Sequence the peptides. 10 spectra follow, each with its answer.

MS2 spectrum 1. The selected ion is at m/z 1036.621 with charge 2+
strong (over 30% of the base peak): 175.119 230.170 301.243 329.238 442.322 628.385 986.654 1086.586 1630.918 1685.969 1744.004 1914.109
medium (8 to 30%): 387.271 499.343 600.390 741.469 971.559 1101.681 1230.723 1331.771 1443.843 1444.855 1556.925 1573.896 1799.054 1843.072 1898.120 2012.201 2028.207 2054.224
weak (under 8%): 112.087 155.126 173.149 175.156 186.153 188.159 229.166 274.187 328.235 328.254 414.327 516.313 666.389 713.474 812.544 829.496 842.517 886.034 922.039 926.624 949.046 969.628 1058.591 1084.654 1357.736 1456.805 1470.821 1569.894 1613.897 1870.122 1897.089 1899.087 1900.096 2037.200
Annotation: 175.119 y1 | 274.187 y2 | 387.271 y3 | 516.313 y4 | 986.654 y6 | 1101.681 y7 | 1230.723 y8 | 1331.771 y9 | 666.389 y9(2+) | 1444.855 y10 | 1573.896 y11 | 1630.918 y12 | 1744.004 y13 | 329.238 b1 | 442.322 b2 | 499.343 b3 | 628.385 b4 | 741.469 b5 | 842.517 b6 | 971.559 b7 | 1086.586 b8 | 1443.843 b9 | 1556.925 b10 | 1685.969 b11 | 1799.054 b12 | 1898.120 b13 | 969.628 y6-NH3 | 1084.654 y7-NH3 | 1613.897 y12-NH3 | 301.243 a1 | 414.327 a2 | 600.390 a4 | 713.474 a5 | 1058.591 a8 | 1870.122 a13 | 112.087 immonium R-NH3 | 230.170 tag ion
Putative peptide: (+229.16)-VLGEITEDK(+229.16)LEIVR (confidence 99%)
Molecular formula: C87[13C]8H164N20[15N]2O28 | Intensity explained: 83% | Protein: GMP synthase [glutamine-hydrolyzing] (guaA, P64296) | Organism: Staphylococcus aureus | Observed mass: 2071.227 Da

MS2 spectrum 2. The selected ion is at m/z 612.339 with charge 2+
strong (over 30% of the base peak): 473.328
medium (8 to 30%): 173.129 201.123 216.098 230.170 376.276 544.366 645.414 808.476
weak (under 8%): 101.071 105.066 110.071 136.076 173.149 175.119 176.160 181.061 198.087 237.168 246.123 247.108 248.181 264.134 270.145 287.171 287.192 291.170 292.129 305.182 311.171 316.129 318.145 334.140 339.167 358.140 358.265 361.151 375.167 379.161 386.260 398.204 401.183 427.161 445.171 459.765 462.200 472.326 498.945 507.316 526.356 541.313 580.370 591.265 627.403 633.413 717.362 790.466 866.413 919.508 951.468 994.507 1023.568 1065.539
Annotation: 376.276 y1 | 507.316 y2 | 287.192 b1 | 386.260 b2 | 717.362 b5 | 358.265 a2 | 230.170 tag ion
Putative peptide: (+229.16)-GVSEDMK(+229.16) (confidence 90%)
Molecular formula: C46[13C]8H92N10[15N]2O17S | Intensity explained: 13% | Observed mass: 1222.663 Da

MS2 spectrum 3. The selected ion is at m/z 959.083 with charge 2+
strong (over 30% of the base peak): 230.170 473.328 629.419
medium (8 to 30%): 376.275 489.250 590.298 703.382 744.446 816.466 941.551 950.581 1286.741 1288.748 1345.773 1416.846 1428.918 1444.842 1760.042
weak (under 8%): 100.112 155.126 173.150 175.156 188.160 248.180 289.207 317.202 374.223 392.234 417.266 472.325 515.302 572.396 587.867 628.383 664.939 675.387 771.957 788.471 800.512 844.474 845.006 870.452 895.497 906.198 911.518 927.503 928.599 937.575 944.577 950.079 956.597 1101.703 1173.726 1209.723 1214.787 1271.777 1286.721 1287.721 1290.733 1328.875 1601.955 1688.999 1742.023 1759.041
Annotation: 376.275 y1 | 473.328 y2 | 572.396 y3 | 629.419 y4 | 744.446 y5 | 1101.703 y6 | 1214.787 y7 | 1428.918 y9 | 317.202 b1 | 374.223 b2 | 489.250 b3 | 590.298 b4 | 703.382 b5 | 816.466 b6 | 1173.726 b7 | 1288.748 b8 | 1345.773 b9 | 1444.842 b10 | 289.207 a1 | 675.387 a5 | 788.471 a6 | 1416.846 a10 | 950.079 precursor-H2O(2+) | 230.170 tag ion
Putative peptide: (+229.16)-SGDTLIK(+229.16)DGVPK(+229.16) (confidence 99%)
Molecular formula: C77[13C]12H152N17[15N]3O25 | Intensity explained: 69% | Observed mass: 1916.151 Da

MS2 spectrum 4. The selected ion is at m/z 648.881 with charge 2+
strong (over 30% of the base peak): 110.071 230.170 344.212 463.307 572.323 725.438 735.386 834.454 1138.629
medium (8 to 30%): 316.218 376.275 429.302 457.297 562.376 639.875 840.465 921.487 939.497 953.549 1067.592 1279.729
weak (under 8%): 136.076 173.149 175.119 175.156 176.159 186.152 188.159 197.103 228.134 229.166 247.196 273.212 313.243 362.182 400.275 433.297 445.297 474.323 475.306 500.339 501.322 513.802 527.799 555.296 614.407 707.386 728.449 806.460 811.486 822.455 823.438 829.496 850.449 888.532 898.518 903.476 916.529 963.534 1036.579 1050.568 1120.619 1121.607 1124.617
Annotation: 376.275 y1 | 463.307 y2 | 562.376 y3 | 725.438 y4 | 840.465 y5 | 953.549 y6 | 344.212 b1 | 457.297 b2 | 572.323 b3 | 735.386 b4 | 834.454 b5 | 921.487 b6 | 445.297 y2-H2O | 822.455 y5-H2O | 823.438 y5-NH3 | 555.296 b3-NH3 | 903.476 b6-H2O | 316.218 a1 | 429.302 a2 | 806.460 a5 | 639.875 precursor-H2O(2+) | 136.076 immonium Y | 230.170 tag ion
Putative peptide: (+229.16)-NLDYVSK(+229.16) (confidence 99%)
Molecular formula: C53[13C]8H99N11[15N]2O17 | Intensity explained: 71% | Protein: UPF0735 ACT domain-containing protein SAV1643 (SAV1643, P67640) | Organism: Staphylococcus aureus | Observed mass: 1295.747 Da

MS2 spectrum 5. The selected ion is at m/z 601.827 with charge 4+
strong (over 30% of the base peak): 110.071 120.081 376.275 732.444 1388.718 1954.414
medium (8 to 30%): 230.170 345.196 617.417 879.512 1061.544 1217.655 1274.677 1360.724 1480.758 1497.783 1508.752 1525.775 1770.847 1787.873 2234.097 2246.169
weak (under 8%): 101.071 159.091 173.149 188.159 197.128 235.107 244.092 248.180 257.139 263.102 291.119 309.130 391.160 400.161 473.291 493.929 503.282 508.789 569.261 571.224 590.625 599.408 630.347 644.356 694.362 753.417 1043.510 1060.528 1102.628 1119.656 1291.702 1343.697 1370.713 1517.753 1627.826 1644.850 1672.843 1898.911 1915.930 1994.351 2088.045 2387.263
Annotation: 376.275 y1 | 617.417 y3 | 732.444 y4 | 879.512 y5 | 508.789 y6(2+) | 345.196 b1 | 630.347 b3 | 1102.628 b5 | 1217.655 b6 | 1274.677 b7 | 1388.718 b8 | 1525.775 b9 | 1672.843 b10 | 1787.873 b11 | 1915.930 b12 | 599.408 y3-H2O | 1370.713 b8-H2O | 1508.752 b9-NH3 | 1770.847 b11-NH3 | 1898.911 b12-NH3 | 503.282 a2 | 1360.724 a8 | 1497.783 a9 | 1644.850 a10 | 235.107 internal-FD-CO | 244.092 internal-DQ | 263.102 internal-FD | 309.130 internal-GNH | 391.160 internal-FDQ | 400.161 internal-HFD | 473.291 internal-DK(+229.16) | 644.356 internal-K(+229.16)DGN | 101.071 immonium Q | 110.071 immonium H | 120.081 immonium F | 159.091 immonium W | 230.170 tag ion
Putative peptide: (+229.16)-DWVDK(+229.16)DGNHFDQLK(+229.16) (confidence 99%)
Molecular formula: C100[13C]12H169N24[15N]3O31 | Intensity explained: 81% | Protein: Thymidylate synthase (thyA, P67046) | Organism: Staphylococcus aureus | Observed mass: 2403.279 Da

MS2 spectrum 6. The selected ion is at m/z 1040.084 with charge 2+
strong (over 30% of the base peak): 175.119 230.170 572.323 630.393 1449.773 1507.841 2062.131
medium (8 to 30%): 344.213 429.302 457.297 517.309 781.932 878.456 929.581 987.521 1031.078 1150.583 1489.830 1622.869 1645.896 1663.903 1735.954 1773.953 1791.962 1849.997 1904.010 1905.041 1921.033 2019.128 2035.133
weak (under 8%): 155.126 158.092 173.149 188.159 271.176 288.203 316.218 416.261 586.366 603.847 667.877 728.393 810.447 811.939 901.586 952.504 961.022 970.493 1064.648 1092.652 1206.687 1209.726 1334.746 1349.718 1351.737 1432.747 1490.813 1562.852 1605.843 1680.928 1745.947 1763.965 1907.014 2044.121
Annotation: 175.119 y1 | 288.203 y2 | 416.261 y3 | 517.309 y4 | 630.393 y5 | 987.521 y8 | 1150.583 y9 | 1507.841 y10 | 1622.869 y11 | 811.939 y11(2+) | 1735.954 y12 | 344.213 b1 | 457.297 b2 | 572.323 b3 | 929.581 b4 | 1092.652 b5 | 1206.687 b6 | 603.847 b6(2+) | 1334.746 b7 | 667.877 b7(2+) | 1449.773 b8 | 1562.852 b9 | 781.932 b9(2+) | 1663.903 b10 | 1791.962 b11 | 1905.041 b12 | 158.092 y1-NH3 | 271.176 y2-NH3 | 728.393 y6-NH3 | 970.493 y8-NH3 | 1489.830 y10-H2O | 1490.813 y10-NH3 | 1605.843 y11-NH3 | 1432.747 b8-NH3 | 1645.896 b10-H2O | 1773.953 b11-H2O | 316.218 a1 | 429.302 a2 | 901.586 a4 | 1064.648 a5 | 1763.965 a11 | 1031.078 precursor-H2O(2+) | 230.170 tag ion
Putative peptide: (+229.16)-NIDK(+229.16)YNQDLTQIR (confidence 99%)
Molecular formula: C85[13C]8H153N23[15N]2O28 | Intensity explained: 79% | Protein: Peptide chain release factor 2 (prfB, Q99VM1) | Organism: Staphylococcus aureus | Observed mass: 2078.153 Da

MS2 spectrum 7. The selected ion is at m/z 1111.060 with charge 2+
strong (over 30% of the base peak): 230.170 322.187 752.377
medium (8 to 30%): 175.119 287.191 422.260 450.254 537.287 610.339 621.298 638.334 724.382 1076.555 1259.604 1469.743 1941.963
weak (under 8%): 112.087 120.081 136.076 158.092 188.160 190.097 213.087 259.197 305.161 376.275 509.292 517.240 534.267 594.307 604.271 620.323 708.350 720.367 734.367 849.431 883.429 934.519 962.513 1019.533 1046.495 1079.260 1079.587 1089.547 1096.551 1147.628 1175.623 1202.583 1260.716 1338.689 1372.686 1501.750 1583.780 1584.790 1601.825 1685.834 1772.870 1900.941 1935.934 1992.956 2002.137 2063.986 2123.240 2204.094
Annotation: 175.119 y1 | 322.187 y2 | 534.267 y4 | 621.298 y5 | 720.367 y6 | 883.429 y7 | 1046.495 y8 | 1202.583 y10 | 1259.604 y11 | 1372.686 y12 | 1469.743 y13 | 1583.780 y14 | 287.191 b1 | 450.254 b2 | 537.287 b3 | 638.334 b4 | 752.377 b5 | 849.431 b6 | 962.513 b7 | 1019.533 b8 | 1076.555 b9 | 1175.623 b10 | 1338.689 b11 | 1501.750 b12 | 158.092 y1-NH3 | 305.161 y2-NH3 | 517.240 y4-NH3 | 604.271 y5-NH3 | 620.323 b4-H2O | 734.367 b5-H2O | 259.197 a1 | 422.260 a2 | 509.292 a3 | 610.339 a4 | 724.382 a5 | 934.519 a7 | 1147.628 a10 | 213.087 internal-PD | 112.087 immonium R-NH3 | 120.081 immonium F | 136.076 immonium Y | 230.170 tag ion
Putative peptide: (+229.16)-GYSTNPLGGVYYVSPDFR (confidence 99%)
Molecular formula: C100[13C]4H150N23[15N]O30 | Intensity explained: 83% | Observed mass: 2220.105 Da

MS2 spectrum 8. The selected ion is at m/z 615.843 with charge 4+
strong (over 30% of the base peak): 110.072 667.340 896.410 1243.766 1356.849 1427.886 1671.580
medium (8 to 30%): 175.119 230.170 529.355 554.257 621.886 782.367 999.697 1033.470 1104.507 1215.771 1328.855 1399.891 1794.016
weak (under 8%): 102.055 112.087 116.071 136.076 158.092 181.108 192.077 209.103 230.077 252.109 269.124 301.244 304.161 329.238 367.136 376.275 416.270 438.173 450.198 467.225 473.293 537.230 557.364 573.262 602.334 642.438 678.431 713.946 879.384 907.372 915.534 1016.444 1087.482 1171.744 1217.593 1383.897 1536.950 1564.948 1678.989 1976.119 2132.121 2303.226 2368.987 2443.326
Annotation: 175.119 y1 | 304.161 y2 | 467.225 y3 | 554.257 y4 | 667.340 y5 | 782.367 y6 | 896.410 y7 | 1033.470 y8 | 1104.507 y9 | 1217.593 y10 | 2132.121 y16 | 329.238 b1 | 416.270 b2 | 529.355 b3 | 642.438 b4 | 999.697 b5 | 1243.766 b7 | 1356.849 b8 | 1427.886 b9 | 1564.948 b10 | 1678.989 b11 | 1794.016 b12 | 158.092 y1-NH3 | 450.198 y3-NH3 | 537.230 y4-NH3 | 879.384 y7-NH3 | 1016.444 y8-NH3 | 1087.482 y9-NH3 | 1976.119 b14-H2O | 301.244 a1 | 1215.771 a7 | 1328.855 a8 | 1399.891 a9 | 1536.950 a10 | 181.108 internal-AH-CO | 209.103 internal-AH | 230.077 internal-ND | 252.109 internal-HN | 367.136 internal-HND | 438.173 internal-AHND | 473.293 internal-K(+229.16)D | 602.334 internal-K(+229.16)DE | 102.055 immonium E | 110.072 immonium H | 112.087 immonium R-NH3 | 136.076 immonium Y | 230.170 tag ion
Putative peptide: (+229.16)-VSILK(+229.16)DEIAHNDLSYER (confidence 99%)
Molecular formula: C103[13C]8H180N26[15N]2O34 | Intensity explained: 87% | Observed mass: 2459.343 Da

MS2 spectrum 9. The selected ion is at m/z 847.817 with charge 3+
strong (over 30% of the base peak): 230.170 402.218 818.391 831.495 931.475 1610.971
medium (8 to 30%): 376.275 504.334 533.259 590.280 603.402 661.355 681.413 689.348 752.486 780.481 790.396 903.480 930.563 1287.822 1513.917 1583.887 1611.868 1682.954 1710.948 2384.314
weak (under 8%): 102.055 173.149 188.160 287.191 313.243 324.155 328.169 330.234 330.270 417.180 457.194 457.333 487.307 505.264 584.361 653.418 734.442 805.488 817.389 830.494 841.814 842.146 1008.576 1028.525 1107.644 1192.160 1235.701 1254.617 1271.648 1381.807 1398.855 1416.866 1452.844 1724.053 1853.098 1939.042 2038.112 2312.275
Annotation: 376.275 y1 | 504.334 y2 | 603.402 y3 | 734.442 y4 | 831.495 y5 | 930.563 y6 | 1287.822 y7 | 1416.866 y8 | 1513.917 y9 | 1610.971 y10 | 1724.053 y11 | 1853.098 y12 | 287.191 b1 | 402.218 b2 | 533.259 b3 | 590.280 b4 | 689.348 b5 | 818.391 b6 | 931.475 b7 | 1028.525 b8 | 1254.617 b10 | 1611.868 b11 | 1710.948 b12 | 1939.042 b14 | 2038.112 b15 | 487.307 y2-NH3 | 1398.855 y8-H2O | 505.264 a3 | 661.355 a5 | 790.396 a6 | 903.480 a7 | 1583.887 a11 | 1682.954 a12 | 841.814 precursor-H2O(3+) | 842.146 precursor-NH3(3+) | 324.155 internal-PPE | 328.169 internal-VPM | 417.180 internal-MGVE | 457.333 internal-K(+229.16)V | 584.361 internal-PEK(+229.16) | 681.413 internal-PPEK(+229.16) | 780.481 internal-PPEK(+229.16)V | 102.055 immonium E | 230.170 tag ion
Putative peptide: (+229.16)-GDMGVEIPPEK(+229.16)VPMVQK(+229.16) (confidence 99%)
Molecular formula: C105[13C]12H196N23[15N]3O31S2 | Intensity explained: 91% | Protein: Pyruvate kinase (pyk, Q99TG5) | Organism: Staphylococcus aureus | Observed mass: 2540.429 Da

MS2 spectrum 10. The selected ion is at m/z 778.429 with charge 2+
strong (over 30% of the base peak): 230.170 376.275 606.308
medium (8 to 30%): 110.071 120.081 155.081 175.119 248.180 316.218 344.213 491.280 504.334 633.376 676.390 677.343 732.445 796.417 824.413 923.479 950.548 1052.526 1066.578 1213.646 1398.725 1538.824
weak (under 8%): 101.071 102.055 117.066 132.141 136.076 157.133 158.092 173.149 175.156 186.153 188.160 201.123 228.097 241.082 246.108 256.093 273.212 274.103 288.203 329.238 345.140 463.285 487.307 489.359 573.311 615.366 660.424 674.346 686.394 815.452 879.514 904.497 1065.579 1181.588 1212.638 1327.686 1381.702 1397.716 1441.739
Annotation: 376.275 y1 | 504.334 y2 | 633.376 y3 | 732.445 y4 | 879.514 y5 | 950.548 y6 | 1065.579 y7 | 1212.638 y8 | 344.213 b1 | 491.280 b2 | 606.308 b3 | 677.343 b4 | 824.413 b5 | 923.479 b6 | 1052.526 b7 | 487.307 y2-NH3 | 615.366 y3-H2O | 316.218 a1 | 463.285 a2 | 796.417 a5 | 101.071 immonium Q | 102.055 immonium E | 120.081 immonium F | 230.170 tag ion
Putative peptide: (+229.16)-NFDAFVEQK(+229.16) (confidence 99%)
Molecular formula: C66[13C]8H112N14[15N]2O20 | Intensity explained: 61% | Protein: Aerobic glycerol-3-phosphate dehydrogenase (glpD, Q99UH2) | Organism: Staphylococcus aureus | Observed mass: 1554.843 Da

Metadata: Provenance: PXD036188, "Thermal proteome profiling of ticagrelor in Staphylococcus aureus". organism=Staphylococcus aureus. Proteolysis was carried out with trypsin. Spectra were acquired on Q Exactive.